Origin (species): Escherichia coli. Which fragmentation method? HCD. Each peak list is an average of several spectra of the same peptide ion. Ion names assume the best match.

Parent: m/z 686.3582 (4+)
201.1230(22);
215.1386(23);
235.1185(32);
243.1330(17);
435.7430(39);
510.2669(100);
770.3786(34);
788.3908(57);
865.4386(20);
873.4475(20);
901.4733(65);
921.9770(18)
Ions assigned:
y4	510.2669
b8	788.3908
b9	901.4733
b8-H2O	770.3786
internal TI	215.1386
internal PH	235.1185
Top hit: TTGRAEATILADIAHQFWHIPHEK
Confidence in the match: tentative